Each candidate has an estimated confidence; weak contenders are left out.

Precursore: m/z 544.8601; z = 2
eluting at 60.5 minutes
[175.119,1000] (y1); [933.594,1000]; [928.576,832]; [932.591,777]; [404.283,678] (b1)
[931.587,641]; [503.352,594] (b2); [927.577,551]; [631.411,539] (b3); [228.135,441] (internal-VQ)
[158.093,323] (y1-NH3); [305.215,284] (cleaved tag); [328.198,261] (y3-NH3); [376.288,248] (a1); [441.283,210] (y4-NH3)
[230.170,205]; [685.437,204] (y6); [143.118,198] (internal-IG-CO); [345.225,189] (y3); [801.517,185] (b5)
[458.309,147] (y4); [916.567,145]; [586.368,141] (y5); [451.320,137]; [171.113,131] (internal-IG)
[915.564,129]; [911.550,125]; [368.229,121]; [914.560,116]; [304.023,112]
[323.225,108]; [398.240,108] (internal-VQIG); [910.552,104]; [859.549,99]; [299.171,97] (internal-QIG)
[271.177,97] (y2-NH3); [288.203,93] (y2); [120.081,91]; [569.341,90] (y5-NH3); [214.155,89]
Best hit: [+304.2071]-VVQIGIR
ID confidence: 0.99
Mods: a TMTpro tag on the N-terminus
Elemental formula: C43[13C]7H90N12[15N]2O12
Precursor mass error: +1.7 ppm
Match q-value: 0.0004
Protein match: Guanidino acid hydrolase, mitochondrial (Agmat, Q0D2L3)
Residues: 220-226
Protein's organism: Rattus norvegicus
Order not shown by the fragments: none

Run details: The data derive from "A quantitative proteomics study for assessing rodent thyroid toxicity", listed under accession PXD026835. The sample was obtained from Rattus norvegicus. Recorded for this sample: strain: Wistar (RjHan:WI), male; material: liver; fraction: 1. Digestion enzyme: trypsin. Spectra were recorded on Q Exactive HF using HCD fragmentation.